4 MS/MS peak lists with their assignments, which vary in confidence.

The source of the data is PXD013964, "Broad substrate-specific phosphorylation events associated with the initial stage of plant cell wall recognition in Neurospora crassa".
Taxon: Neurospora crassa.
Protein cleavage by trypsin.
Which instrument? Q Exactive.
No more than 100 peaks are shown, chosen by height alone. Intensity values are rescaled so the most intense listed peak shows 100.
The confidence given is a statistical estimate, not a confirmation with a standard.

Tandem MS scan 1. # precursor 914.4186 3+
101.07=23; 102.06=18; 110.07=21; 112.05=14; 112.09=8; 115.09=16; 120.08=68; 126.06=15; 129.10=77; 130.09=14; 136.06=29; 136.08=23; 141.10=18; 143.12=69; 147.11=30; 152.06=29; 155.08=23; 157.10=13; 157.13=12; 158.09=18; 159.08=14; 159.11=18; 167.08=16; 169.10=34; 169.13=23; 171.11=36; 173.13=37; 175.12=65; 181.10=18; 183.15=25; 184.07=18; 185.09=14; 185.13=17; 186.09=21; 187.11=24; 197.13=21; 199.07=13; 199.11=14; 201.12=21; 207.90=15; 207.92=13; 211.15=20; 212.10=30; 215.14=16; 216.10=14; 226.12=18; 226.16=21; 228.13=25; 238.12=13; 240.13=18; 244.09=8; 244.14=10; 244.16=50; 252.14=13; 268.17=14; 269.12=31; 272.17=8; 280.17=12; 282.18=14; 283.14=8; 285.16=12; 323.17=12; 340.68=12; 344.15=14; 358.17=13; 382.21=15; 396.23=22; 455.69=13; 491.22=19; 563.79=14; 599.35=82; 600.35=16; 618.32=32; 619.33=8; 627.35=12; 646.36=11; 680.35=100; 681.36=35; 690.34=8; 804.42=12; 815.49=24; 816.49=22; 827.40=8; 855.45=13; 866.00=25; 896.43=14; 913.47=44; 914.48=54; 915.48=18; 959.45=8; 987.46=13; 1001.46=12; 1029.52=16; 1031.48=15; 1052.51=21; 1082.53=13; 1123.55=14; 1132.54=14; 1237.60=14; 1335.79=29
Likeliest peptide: RSS[Phospho]LASNNAAAGPGPAAN[Deamidated]GSLDPHAAER selected as M+1 [fair, 65%]; RSS[Phospho]LASNNAAAGPGPAANGSLDPHAAER selected as M+2 [speculative, 10%]
Annotated peaks, assuming the first:
  175.12 y(1) +R
  680.35 y(6)
  340.68 y(6)++
  1052.51 y(10)
  244.14 b(2) +RS
  455.69 b(8)++
  491.22 b(9)++ +A
  158.09 y(1)-NH3
  358.17 y(3)-NH3
  283.14 y(5)-H2O++
  1082.53 b(12)-H3PO4
  102.06 immonium E
  110.07 immonium H
  112.09 immonium R-NH3
  681.36 y(6) M+1

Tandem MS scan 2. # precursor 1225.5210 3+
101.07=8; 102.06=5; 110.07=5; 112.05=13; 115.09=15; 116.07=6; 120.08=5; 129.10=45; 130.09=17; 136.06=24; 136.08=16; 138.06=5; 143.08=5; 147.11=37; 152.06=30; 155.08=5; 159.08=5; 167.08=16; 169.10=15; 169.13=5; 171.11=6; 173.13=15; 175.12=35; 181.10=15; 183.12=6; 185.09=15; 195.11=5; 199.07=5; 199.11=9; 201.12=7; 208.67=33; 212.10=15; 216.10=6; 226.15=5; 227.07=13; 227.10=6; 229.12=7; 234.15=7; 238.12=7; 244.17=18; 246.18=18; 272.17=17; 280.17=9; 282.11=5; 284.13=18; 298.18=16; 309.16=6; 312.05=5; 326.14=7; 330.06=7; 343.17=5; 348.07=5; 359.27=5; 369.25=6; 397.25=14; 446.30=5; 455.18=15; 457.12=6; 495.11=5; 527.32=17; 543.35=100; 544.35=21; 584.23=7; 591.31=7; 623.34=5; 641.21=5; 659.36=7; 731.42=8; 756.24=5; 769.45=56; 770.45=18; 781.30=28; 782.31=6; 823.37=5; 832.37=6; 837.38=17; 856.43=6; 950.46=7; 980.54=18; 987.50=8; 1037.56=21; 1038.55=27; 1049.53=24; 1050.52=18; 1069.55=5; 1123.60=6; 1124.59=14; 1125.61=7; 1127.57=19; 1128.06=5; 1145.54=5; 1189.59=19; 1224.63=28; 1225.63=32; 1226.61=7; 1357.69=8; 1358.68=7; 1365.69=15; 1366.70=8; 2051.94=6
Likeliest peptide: KTSQYNDLVGT[Phospho]PAPS[Phospho]DDEDDGPSSGPNPEPSLVK selected as M+1 [fair, 75%]; KTSQYNDLVGT[Phospho]PAPSDDEDDGPS[Phospho]SGPNPEPSLVK selected as M+1 [speculative, 15%]
Annotated peaks, assuming the first:
  147.11 y(1) +K
  246.18 y(2) +V
  359.27 y(3) +L
  446.30 y(4) +S
  543.35 y(5) +P
  769.45 y(7) +PE
  980.54 y(9) +PN
  1037.56 y(10) +G
  1124.59 y(11) +S
  837.38 b(7)
  950.46 b(8) +L
  1049.53 b(9) +V
  129.10 y(1)-H2O
  130.09 y(1)-NH3
  1189.59 b(11)-H3PO4
  1357.69 b(13)-H3PO4
  280.17 PSL-H2O internal
  298.18 PSL internal
  309.16 PNP internal
  495.11 PS[Phospho]DD internal
  623.34 PEPSLV internal
  101.07 immonium Q
  102.06 immonium E
  136.08 immonium Y
  544.35 y(5) M+1
  770.45 y(7) M+1
  1050.52 b(9) M+1

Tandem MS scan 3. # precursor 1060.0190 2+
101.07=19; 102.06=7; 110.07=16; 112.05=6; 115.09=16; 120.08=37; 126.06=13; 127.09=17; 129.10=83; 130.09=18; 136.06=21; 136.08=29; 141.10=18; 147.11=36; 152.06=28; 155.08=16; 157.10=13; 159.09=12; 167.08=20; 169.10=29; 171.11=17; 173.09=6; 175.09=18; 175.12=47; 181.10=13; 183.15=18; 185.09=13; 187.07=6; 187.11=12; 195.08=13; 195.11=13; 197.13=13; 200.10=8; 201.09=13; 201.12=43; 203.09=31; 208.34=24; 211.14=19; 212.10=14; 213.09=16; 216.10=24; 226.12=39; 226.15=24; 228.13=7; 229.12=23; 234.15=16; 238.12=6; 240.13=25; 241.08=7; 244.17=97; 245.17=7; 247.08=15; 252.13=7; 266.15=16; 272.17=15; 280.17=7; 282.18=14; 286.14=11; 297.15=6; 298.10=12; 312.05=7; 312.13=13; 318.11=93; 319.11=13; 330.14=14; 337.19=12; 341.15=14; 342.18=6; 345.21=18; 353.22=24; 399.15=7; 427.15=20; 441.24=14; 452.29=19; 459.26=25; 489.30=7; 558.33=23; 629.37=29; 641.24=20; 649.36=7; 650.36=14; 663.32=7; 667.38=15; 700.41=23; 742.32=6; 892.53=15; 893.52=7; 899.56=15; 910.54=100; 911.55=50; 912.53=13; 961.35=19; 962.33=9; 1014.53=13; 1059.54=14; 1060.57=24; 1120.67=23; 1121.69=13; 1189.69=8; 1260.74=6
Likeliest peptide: AMDIGGNTAS[Phospho]PIPLAAVNTPK selected as M+1 [good, 95%]
Modified residues: phosphorylation on S10
Theoretical neutral mass: 2117.0228 Da
Bonds covered: 11 of 20
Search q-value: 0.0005
Annotated peaks:
  147.11 y(1) +K
  244.17 y(2) +P
  345.21 y(3) +T
  459.26 y(4) +N
  558.33 y(5) +V
  629.37 y(6) +A
  700.41 y(7) +A
  910.54 y(9) +PL
  1120.67 y(11) +PI
  203.09 b(2) +AM
  318.11 b(3) +D
  129.10 y(1)-H2O
  130.09 y(1)-NH3
  226.15 y(2)-H2O
  441.24 y(4)-H2O
  892.53 y(9)-H2O
  893.52 y(9)-NH3
  1189.69 y(12)-H3PO4
  1260.74 y(13)-H3PO4
  742.32 b(8)-H2O
  175.09 a(2)
  228.13 IGG internal
  282.18 PLA internal
  286.14 DIG internal
  330.14 GGNT internal
  353.22 PLAA internal
  452.29 PLAAV internal
  245.17 y(2) M+1
  319.11 b(3) M+1
  911.55 y(9) M+1
  1121.69 y(11) M+1

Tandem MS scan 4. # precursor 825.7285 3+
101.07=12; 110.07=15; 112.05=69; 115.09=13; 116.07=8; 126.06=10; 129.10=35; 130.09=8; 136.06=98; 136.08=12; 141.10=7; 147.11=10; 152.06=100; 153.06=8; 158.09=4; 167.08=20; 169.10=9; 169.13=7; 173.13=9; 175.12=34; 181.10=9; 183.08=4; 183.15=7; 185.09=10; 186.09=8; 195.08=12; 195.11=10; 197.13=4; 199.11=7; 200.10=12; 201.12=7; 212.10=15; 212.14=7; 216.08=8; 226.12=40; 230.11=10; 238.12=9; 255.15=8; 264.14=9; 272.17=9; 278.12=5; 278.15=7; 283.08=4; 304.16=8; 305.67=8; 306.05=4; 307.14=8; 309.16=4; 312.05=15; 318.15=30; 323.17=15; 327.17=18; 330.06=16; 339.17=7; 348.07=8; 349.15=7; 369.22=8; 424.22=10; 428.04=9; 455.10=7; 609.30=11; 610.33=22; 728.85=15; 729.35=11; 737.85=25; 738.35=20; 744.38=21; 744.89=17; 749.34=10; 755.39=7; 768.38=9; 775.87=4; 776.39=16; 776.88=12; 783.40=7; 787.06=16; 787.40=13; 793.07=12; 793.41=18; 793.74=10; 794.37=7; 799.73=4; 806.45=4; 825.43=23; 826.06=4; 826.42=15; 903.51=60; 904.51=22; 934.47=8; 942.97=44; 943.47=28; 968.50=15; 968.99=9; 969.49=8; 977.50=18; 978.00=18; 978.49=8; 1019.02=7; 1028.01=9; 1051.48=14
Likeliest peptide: PPQTPSGPSRPDTSS[Phospho]PPVPPSGPR [tentative, 60%]; PPQTPSGPSRPDT[Phospho]SSPPVPPSGPR [speculative, 10%]; PPQTPSGPSRPDTS[Phospho]SPPVPPSGPR [speculative, 10%]; PPQTPS[Phospho]GPSRPDTSSPPVPPSGPR [speculative, 5%]
Annotated peaks, assuming the first:
  175.12 y(1) +R
  272.17 y(2) +P
  610.33 y(6)
  305.67 y(6)++
  806.45 y(8) +PV
  903.51 y(9) +P
  195.11 b(2) +PP
  323.17 b(3) +Q
  424.22 b(4) +T
  609.30 b(12)++
  158.09 y(1)-NH3
  255.15 y(2)-NH3
  200.10 y(4)-NH3++
  977.50 y(20)-H3PO4++
  1028.01 y(21)-H3PO4++
  737.85 b(15)-H3PO4++
  793.07 prec-H3PO4+++
  309.16 PQT-H2O internal
  327.17 PQT internal
  339.17 PSGP internal
  101.07 immonium Q
  738.35 b(15)-H3PO4++ M+1
  793.41 prec-H3PO4+++ M+1
  904.51 y(9) M+1
  978.00 y(20)-H3PO4++ M+1
  978.49 y(20)-H3PO4++ M+2